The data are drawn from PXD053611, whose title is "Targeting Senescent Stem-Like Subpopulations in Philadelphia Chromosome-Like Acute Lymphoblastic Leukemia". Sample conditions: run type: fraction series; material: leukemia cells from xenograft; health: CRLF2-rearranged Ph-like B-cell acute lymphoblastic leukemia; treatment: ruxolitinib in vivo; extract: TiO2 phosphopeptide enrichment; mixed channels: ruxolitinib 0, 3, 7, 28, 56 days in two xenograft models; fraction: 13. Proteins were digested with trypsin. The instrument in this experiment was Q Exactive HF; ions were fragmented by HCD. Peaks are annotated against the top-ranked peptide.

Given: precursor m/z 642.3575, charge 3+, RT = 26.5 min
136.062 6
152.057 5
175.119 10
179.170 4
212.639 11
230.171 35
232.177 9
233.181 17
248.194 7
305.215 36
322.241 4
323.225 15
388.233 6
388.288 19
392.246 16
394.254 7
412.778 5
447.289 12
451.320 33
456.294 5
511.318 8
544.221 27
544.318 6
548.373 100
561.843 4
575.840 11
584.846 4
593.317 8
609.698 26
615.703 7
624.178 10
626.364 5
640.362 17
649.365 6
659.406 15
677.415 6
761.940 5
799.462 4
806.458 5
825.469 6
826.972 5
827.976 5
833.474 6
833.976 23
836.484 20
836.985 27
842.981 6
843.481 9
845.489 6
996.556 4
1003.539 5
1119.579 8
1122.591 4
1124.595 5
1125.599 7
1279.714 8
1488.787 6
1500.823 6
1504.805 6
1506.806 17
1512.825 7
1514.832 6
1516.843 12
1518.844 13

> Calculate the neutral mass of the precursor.
First m/z − 1.00728, then × 3: 1924.051 Da.

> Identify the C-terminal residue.
Lysine, i.e. K.

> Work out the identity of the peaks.
y1 +K(+304.21): 451.320
y2 +P: 548.373
y3 +E: 677.415
y4 +E: 806.458
b1 +(+304.21)-S: 392.246
b2++ +K(+304.21): 412.778
y3-H2O: 659.406
y6-H3PO4: 1003.539
b3-H3PO4++: 447.289
b4-H3PO4++: 511.318
b5-H3PO4++: 575.840
b6-H3PO4: 1279.714
b6-H3PO4++: 640.362
parent-H3PO4+++: 609.698
intact tag: 305.215

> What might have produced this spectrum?
(+304.21)-SK(+304.21)S(+79.97)QEEPK(+304.21)
Confidence: 0.99
Runners-up: none

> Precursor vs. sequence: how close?
Expected m/z 642.3569; deviation +0.9 ppm.

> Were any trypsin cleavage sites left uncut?
The sequence shows 1: after K2.

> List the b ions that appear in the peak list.
b1 and b2.

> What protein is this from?
Bcl-2-associated transcription factor 1 (Bclaf1, Q8K019), residues 181 to 188.